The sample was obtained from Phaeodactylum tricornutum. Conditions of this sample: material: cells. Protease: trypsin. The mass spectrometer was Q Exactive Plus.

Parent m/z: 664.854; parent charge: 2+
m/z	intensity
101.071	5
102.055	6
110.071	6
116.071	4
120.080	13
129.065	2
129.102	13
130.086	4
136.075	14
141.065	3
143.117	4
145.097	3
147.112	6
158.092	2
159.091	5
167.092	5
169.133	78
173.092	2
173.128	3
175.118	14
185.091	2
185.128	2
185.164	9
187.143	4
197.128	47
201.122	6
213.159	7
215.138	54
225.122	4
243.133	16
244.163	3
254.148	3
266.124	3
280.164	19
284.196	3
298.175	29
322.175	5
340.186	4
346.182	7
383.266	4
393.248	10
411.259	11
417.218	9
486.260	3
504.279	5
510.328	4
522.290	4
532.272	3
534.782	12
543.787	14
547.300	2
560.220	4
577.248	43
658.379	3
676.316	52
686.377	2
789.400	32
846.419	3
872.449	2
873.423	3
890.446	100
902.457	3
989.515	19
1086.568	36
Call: ELPVTLVC[+57.0215]AGNR 99%
Mods: carbamidomethylation on C8 | Molecular formula: C56H97N17O18S | Calculated mass: 1327.6918 Da | From protein: Nitrate reductase (Q5EZ46) | Residues the ladder does not order: E1-L2, G10-N11
Peak identities: y8+ (890.446), int PV-CO (169.133), a2+ (215.138), y6+ (676.316), int PV (197.128), y5+ (577.248), y10+ (1086.568), y7+ (789.400), int PVT (298.175), y9+ (989.515), int PVT-H2O (280.164), b2+ (243.133), y1+ (175.118), y10++ (543.787), y10-H2O++ (534.782), int LPVT (411.259), y4+ (417.218), int LV-CO (185.164), y3+ (346.182), int LV (213.159), a1+ (102.055), int VT (201.122), b3-H2O+ (322.175), int AG-CO (101.071), b2-H2O+ (225.122), b5-H2O+ (522.290), b3+ (340.186), int PVTLV (510.328), y5-NH3+ (560.220), y8-NH3+ (873.423), int VT-CO (173.128), y9-H2O++ (486.260), int AG (129.065), y1-NH3+ (158.092)